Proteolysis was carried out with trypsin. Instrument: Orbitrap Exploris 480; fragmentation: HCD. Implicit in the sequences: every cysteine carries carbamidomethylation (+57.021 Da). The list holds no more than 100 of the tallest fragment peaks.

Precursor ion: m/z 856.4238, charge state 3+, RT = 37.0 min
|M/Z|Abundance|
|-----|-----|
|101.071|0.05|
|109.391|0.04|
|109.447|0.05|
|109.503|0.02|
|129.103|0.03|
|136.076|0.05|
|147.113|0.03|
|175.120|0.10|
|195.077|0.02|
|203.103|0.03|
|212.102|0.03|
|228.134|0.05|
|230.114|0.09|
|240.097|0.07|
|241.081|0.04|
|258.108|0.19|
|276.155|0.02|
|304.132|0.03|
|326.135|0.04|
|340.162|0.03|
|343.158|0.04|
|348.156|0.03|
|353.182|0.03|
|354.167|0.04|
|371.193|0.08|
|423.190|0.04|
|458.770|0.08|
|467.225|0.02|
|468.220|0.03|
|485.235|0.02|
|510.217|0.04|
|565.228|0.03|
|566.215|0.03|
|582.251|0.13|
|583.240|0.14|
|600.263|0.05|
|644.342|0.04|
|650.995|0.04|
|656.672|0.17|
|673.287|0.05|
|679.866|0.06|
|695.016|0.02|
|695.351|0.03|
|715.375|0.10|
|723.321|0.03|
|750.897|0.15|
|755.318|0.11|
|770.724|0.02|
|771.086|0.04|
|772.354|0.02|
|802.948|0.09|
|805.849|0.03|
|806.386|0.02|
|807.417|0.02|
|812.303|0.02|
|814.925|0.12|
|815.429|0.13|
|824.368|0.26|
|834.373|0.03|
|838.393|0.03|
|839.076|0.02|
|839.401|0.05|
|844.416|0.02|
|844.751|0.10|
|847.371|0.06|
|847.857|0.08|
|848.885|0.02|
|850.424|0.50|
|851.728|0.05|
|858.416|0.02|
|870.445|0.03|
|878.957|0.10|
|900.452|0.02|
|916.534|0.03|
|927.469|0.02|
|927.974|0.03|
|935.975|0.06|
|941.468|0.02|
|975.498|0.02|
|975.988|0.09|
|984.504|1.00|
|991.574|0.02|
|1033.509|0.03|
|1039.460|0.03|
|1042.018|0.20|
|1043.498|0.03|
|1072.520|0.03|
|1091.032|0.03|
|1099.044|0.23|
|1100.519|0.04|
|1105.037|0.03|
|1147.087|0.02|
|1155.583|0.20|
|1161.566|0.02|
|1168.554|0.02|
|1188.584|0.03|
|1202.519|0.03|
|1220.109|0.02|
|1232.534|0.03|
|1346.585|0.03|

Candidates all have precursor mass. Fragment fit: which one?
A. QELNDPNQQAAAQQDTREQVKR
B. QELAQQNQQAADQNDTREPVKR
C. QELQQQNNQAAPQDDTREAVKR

A, QELNDPNQQAAAQQDTREQVKR. Matched b and y ion counts: 19 for A, 6 for B and 6 for C.

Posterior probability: 99%
Labelled peaks: {"y(1)+": 175.12, "y(7)+": 916.53, "y(7)++": 458.77, "y(10)++": 644.34, "y(11)++": 679.87, "y(12)++": 715.38, "y(13)++": 750.90, "y(14)++": 814.93, "y(15)++": 878.96, "y(16)++": 935.98, "y(17)++": 984.50, "y(18)++": 1042.02, "y(19)++": 1099.04, "y(20)++": 1155.58, "y(20)+++": 770.72, "y(21)++": 1220.11, "b(2)+": 258.11, "b(3)+": 371.19, "b(4)+": 485.24, "b(5)+": 600.26, "y(15)-NH3++": 870.45, "y(16)-NH3++": 927.47, "y(17)-H2O++": 975.50, "y(17)-NH3++": 975.99, "y(18)-NH3++": 1033.51, "b(2)-H2O+": 240.10, "b(2)-NH3+": 241.08, "b(3)-H2O+": 353.18, "b(3)-NH3+": 354.17, "b(4)-H2O+": 467.23, "b(5)-H2O+": 582.25, "b(5)-NH3+": 583.24, "a(1)+": 101.07, "a(2)+": 230.11, "precursor-H2O+++": 850.42, "int(PN)": 212.10, "int(LN)": 228.13, "int(PNQ)": 340.16, "int(LND)": 343.16, "int(PNQQ)": 468.22, "y(14)++ 13C": 815.43, "y(16)-NH3++ 13C": 927.97}
Probable co-eluting peptide: TTYNCGDKVYSM(ox)EK, 2+, precursor 856.37. Ions: y(1)+ 147.11, b(2)+ 203.10, y(2)+ 276.16, y(3)+ 423.19, y(5)+ 673.29, y(6)+ 772.35, y(7)+ 900.45, b(10)+ 1202.52, y(10)+ 1232.53